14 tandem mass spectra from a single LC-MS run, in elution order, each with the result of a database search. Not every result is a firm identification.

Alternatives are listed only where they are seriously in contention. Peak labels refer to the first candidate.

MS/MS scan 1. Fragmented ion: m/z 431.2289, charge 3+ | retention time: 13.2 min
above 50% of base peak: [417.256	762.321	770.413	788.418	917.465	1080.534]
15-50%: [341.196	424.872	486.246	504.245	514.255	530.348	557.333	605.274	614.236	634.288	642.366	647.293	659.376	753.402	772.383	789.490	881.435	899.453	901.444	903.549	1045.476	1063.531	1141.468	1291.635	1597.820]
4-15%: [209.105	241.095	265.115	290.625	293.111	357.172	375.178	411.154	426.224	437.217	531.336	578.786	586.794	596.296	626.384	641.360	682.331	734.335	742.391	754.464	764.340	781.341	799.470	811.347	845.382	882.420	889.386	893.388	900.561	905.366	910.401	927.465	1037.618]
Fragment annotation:
- y3 +NKR, 417.256
- y4 +I, 530.348
- y5 +E, 659.376
- y6 +E, 788.418
- y7 +E, 917.465
- y8 +Y, 1080.534
- b4, 504.245
- b6 +EE, 762.321
- y5-NH3, 642.366
- y6-H2O, 770.413
- y7-H2O, 899.453
- y9-NH3^2, 596.296
- a6, 734.335
- int YE-CO, 265.115
- int YE, 293.111
What it could be:
1. T(-h2o)KYEEEINKR, strong

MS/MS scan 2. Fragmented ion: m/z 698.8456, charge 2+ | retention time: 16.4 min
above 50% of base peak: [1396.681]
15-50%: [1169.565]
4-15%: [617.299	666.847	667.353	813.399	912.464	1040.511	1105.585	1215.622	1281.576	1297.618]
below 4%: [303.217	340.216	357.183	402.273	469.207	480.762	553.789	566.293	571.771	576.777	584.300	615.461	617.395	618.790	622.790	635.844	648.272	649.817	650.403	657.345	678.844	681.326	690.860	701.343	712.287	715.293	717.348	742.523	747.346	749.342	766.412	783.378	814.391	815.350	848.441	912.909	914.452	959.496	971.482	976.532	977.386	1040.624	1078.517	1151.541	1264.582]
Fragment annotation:
- y2 +KR, 303.217
- y6, 813.399
- y7 +V, 912.464
- y8 +Q, 1040.511
- y9 +E, 1169.565
- y10 +Q, 1297.618
- b3 +VQE, 357.183
- b5 +QV, 584.300
- b6 +M(diox), 747.346
- y9-H2O, 1151.541
- y9-NH3^2, 576.777
- b5-H2O, 566.293
- p-CH4SO^2, 666.847
What it could be:
1. VQEQVM(diox)M(ox)TVKR, strong

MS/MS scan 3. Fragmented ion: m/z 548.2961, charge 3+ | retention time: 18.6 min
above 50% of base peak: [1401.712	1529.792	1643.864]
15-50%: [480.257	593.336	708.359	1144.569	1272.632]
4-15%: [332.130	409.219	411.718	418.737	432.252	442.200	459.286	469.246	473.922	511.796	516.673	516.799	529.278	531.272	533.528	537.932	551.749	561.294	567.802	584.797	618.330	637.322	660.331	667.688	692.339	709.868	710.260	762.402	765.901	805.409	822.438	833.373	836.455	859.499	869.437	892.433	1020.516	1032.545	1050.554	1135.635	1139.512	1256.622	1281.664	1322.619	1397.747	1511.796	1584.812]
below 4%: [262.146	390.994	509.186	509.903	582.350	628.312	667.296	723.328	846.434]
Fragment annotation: none made
What it could be: no reliable match

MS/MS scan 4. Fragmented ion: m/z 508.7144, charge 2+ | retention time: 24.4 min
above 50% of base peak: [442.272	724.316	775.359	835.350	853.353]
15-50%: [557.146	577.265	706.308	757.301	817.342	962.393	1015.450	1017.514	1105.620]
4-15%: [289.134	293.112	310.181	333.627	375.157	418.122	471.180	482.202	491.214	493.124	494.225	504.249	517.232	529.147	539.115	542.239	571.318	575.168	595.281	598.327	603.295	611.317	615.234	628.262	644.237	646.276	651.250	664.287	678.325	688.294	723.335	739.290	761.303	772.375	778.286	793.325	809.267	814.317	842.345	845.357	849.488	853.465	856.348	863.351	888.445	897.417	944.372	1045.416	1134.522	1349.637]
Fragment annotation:
- y4, 442.272
- y5 +E, 571.318
- y6 +E(al), 724.316
- y7 +E, 853.353
- b2 +YE, 293.112
- y6-H2O, 706.308
- y7-H2O, 835.350
- b4-H2O, 557.146
- a3, 418.122
What it could be:
1. YEEEPGLR and an aluminium ion in place of three protons (+23.958 Da), position not fixed by the fragments, strong

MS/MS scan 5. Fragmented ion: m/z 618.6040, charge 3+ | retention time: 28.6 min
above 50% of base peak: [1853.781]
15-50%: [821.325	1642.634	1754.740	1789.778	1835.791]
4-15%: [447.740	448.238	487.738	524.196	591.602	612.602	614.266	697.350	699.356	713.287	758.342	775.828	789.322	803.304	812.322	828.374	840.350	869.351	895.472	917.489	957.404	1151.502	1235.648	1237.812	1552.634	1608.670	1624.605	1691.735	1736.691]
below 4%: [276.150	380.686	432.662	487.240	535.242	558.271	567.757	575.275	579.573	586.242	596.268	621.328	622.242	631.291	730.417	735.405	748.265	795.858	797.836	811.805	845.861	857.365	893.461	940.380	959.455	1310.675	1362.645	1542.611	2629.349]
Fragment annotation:
- y2 +EK, 276.150
- y7, 857.365
- y11^2, 713.287
- y13^2 +SE, 821.325
- y14 +L, 1754.740
- y7-NH3, 840.350
- y13-NH3, 1624.605
- y13-CH4SO^2, 789.322
- y13-H2O^2, 812.322
- y14-H2O, 1736.691
- y14-NH3^2, 869.351
- b6-NH3, 699.356
- p-H2O^3, 612.602
- p, 1853.781
What it could be:
1. VLSEMREQYEAM(ox)AEK and an aluminium ion in place of three protons (+23.958 Da), position not fixed by the fragments, weak

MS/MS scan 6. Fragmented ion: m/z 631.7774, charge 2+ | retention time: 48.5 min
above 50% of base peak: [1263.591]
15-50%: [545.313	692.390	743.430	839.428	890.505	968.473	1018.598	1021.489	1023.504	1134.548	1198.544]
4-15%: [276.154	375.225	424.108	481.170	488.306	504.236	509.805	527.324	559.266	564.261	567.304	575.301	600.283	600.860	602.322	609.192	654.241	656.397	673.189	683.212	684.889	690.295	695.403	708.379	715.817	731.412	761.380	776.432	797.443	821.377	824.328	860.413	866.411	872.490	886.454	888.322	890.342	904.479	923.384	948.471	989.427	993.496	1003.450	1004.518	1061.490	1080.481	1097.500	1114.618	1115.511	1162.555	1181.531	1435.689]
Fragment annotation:
- y2 +EK, 276.154
- y3 +V, 375.225
- y4 +L, 488.306
- y6 +FG, 692.390
- y7 +M(ox), 839.428
- y8 +E, 968.473
- b7, 888.322
- y5-H2O, 527.324
- y8-CH4SO, 904.479
- b7-CH4SO, 824.328
What it could be:
1. MM(diox)EM(ox)FGLVEK, weak
2. M(diox)MEM(ox)FGLVEK, very weak
Too few site-determining ions to place the modification firmly.

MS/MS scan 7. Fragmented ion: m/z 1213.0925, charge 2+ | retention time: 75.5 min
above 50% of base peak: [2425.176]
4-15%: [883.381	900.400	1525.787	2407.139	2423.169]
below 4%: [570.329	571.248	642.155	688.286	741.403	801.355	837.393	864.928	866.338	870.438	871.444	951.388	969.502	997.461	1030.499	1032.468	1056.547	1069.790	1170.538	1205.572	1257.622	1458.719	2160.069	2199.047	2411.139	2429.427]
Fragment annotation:
- y5, 570.329
- y7 +GN, 741.403
- y8 +E, 870.438
- y9 +V, 969.502
- y10 +S, 1056.547
- y15, 1525.787
- b5, 571.248
- b8 +TEV, 900.400
- b9 +P, 997.461
- b8-NH3, 883.381
- p, 2425.176
What it could be:
1. NLNNDTEVPTASISVEGNPALNR, strong

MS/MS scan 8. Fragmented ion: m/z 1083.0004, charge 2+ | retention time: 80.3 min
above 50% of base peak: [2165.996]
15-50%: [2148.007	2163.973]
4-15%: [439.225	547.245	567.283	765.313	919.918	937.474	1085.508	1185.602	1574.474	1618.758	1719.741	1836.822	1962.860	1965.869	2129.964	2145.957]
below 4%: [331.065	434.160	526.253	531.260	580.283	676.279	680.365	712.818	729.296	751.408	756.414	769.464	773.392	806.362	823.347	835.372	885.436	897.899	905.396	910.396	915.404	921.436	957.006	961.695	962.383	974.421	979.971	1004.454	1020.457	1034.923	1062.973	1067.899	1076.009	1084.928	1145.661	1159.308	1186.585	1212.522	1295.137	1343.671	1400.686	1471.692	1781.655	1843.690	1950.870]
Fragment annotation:
- y3 +YTR, 439.225
- y4 +Q, 567.283
- y5 +L, 680.365
- y6 +A, 751.408
- y8 +GE, 937.474
- y10 +FT, 1185.602
- y12 +GT, 1343.671
- y13 +G, 1400.686
- y14 +A, 1471.692
- y15 +M(ox), 1618.758
- y16 +W(diox), 1836.822
- b4, 547.245
- b6 +M(ox)A, 765.313
- y16-NH3^2, 910.396
- y17-NH3^2, 974.421
- b5-H2O, 676.279
What it could be:
1. SLQW(diox)M(ox)AGGTFTGEALQYTR, strong

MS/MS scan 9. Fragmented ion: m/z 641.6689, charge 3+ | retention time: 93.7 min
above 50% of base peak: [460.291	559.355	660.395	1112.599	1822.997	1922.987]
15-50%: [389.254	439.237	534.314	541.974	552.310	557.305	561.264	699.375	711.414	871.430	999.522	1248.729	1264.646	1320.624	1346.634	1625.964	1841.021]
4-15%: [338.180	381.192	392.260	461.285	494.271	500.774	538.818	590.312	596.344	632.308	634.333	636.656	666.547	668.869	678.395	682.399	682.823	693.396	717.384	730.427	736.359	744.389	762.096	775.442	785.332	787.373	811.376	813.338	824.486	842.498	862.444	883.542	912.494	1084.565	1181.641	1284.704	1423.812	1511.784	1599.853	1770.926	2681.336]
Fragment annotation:
- y11-H2O, 1320.624
- p, 1922.987
What it could be:
1. VSALLTPAEQTGT(ph)WKLK, very weak

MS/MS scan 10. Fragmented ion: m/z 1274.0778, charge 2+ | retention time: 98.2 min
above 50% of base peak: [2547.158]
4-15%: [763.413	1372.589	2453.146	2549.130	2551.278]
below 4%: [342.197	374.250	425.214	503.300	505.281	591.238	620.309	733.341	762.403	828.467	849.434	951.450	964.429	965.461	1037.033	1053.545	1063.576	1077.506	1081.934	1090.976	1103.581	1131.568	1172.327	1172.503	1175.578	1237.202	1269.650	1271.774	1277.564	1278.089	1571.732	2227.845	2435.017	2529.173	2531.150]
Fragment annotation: none made
What it could be: none found

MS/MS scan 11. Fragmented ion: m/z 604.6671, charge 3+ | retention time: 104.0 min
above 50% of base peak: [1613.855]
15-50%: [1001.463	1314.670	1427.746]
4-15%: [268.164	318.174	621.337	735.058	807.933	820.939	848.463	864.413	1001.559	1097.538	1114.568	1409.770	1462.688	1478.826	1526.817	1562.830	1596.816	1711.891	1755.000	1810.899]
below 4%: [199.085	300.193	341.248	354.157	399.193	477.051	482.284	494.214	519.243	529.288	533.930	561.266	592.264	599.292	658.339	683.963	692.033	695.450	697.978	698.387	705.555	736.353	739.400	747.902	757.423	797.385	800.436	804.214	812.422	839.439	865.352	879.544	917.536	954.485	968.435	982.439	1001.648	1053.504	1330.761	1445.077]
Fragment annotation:
- y3 +NGK, 318.174
- y5 +W(kyn)L, 621.337
- y6 +D, 736.353
- y7 +Q, 864.413
- y8 +H, 1001.463
- y9 +L, 1114.568
- y11 +TV, 1314.670
- y12 +L, 1427.746
- y13 +V, 1526.817
- y14 +S, 1613.855
- b13^2, 747.902
- y9-NH3, 1097.538
- y14-NH3, 1596.816
- y15-NH3^2, 848.463
- b3-H2O, 268.164
- b13-NH3^2, 739.400
What it could be:
1. VVSVLTVLHQDW(kyn)LNGK, strong

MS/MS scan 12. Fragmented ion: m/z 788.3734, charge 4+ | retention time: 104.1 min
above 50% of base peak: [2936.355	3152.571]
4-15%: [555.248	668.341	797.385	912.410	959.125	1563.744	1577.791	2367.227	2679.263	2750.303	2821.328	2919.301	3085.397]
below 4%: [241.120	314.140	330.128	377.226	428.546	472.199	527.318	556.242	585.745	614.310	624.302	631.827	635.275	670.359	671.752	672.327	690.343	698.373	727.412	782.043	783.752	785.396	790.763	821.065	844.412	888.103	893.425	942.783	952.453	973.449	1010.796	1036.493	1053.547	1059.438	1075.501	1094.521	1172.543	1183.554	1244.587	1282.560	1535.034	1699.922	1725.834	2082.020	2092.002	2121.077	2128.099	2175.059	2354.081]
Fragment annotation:
- y5, 668.341
- y6 +E, 797.385
- y7 +D, 912.410
- y22, 2679.263
- y23 +A, 2750.303
- y24 +A, 2821.328
- y25 +D, 2936.355
- b3 +DVD, 330.128
- b5 +AA, 472.199
- b21, 2354.081
What it could be:
1. DVDAAYM(diox)NKVELEAKVDALMDEINFM(ox)K, very weak
2. DVDAAYMNKVELEAKVDALM(diox)DEINFM(ox)K, very weak
Too few site-determining ions to place the modification firmly.

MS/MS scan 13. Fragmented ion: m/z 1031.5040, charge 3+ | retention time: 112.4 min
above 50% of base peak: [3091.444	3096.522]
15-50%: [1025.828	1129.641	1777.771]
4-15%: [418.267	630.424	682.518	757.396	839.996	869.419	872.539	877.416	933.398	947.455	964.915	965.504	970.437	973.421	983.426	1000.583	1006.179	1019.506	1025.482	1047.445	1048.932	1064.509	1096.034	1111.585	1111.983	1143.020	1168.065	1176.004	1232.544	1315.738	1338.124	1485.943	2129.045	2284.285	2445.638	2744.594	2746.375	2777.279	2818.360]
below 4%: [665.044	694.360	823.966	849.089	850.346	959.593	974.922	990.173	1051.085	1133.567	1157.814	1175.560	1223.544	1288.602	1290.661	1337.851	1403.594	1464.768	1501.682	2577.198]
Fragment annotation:
- y4, 418.267
- y6 +LV, 630.424
- y8 +EI, 872.539
- y10 +EQ, 1129.641
- y12 +SV, 1315.738
- y18^2, 1064.509
- y24, 2746.375
- b6, 694.360
- b13, 1501.682
- b15 +EM(ox), 1777.771
- b22^2, 1288.602
- b23^2 +V, 1338.124
- y15-NH3^2, 869.419
- b8-NH3, 877.416
- b9-H2O, 947.455
- b17-H2O^2, 973.421
- b21-NH3^2, 1223.544
- p-H2O^3, 1025.482
- p-NH3^3, 1025.828
What it could be:
1. QFAPIHAEAPEFM(diox)EM(ox)SVEQEILVTGIK, weak

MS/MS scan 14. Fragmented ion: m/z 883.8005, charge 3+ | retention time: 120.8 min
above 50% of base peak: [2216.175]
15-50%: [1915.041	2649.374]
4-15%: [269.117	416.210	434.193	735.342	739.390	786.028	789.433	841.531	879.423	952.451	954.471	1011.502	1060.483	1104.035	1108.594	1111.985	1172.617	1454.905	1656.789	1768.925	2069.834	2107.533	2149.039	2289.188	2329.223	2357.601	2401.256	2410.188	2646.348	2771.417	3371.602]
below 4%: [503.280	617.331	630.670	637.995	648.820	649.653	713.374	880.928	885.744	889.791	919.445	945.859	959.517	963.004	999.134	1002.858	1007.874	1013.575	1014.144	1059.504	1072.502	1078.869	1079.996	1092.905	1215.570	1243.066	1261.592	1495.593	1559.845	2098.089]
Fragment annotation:
- y19, 1915.041
- y22 +PGF, 2216.175
- y22^2, 1108.594
- y24^2 +GA, 1172.617
- y25 +G, 2401.256
- b8, 735.342
- p, 2649.374
What it could be:
1. TFGGAPGFPLGSPLSSPVFPR(me)AGFGSK, very weak

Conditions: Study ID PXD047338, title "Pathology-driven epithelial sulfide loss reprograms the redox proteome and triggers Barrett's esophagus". Sample origin: Homo sapiens. Sample details: material: esophageal biopsy. The peptides result from digestion with trypsin. Tandem mass spectra were obtained on timsTOF Pro 2.